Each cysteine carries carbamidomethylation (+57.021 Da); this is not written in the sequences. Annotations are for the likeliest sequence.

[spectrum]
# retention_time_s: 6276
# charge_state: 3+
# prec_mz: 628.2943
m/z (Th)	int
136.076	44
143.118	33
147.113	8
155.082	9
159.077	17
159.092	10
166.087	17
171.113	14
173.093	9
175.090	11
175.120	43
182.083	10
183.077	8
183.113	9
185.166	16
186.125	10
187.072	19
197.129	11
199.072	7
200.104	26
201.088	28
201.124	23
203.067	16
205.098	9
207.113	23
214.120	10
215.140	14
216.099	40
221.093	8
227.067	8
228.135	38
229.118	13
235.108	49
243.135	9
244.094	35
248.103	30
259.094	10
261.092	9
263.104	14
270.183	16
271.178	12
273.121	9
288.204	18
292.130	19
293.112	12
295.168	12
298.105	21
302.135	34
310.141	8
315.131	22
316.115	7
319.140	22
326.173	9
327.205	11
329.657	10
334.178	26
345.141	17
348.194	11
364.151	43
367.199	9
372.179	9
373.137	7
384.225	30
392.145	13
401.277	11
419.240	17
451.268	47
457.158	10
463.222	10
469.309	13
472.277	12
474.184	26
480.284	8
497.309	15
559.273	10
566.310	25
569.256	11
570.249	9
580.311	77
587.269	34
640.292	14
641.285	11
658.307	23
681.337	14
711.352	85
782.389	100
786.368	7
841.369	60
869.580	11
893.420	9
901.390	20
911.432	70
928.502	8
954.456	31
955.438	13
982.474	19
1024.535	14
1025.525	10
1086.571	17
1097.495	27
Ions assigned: 136.076 [Imm-Y]; 175.120 [y1]; 199.072 [b2-17]; 216.099 [b2]; 271.178 [y2-17]; 288.204 [y2]; 298.105 [internal-DAE-18]; 315.131 [internal-AQD]; 316.115 [internal-DAE]; 345.141 [b3]; 372.179 [internal-EEL]; 373.137 [internal-NEE]; 451.268 [y3]; 457.158 [b4-17]; 474.184 [b4]; 559.273 [a5]; 569.256 [b5-18]; 570.249 [b5-17]; 580.311 [y4]; 587.269 [b5]; 640.292 [b6-18]; 641.285 [b6-17]; 658.307 [b6]; 711.352 [y5]; 782.389 [y6]; 786.368 [b7]; 893.420 [y7-18]; 901.390 [b8]; 911.432 [y7]; 982.474 [y8]; 1097.495 [y9]
Top hit: TNEELAQDAEAMEYLR
P(correct): 0.99
Mods: none | Share of listed intensity explained: 42% | Bonds covered: 14 of 15 | Observed mass: 1881.861 Da | Residues whose order the peaks leave open: T1-N2

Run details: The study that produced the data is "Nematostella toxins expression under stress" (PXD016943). The specimen is from Nematostella vectensis. The sample: material: whole polyps (3 females pooled); strain: North Carolina population; treatment: control (20 °C, normal conditions). The protein sample was treated with trypsin for digestion. For these measurements the instrument was Q Exactive and fragmentation was done by HCD.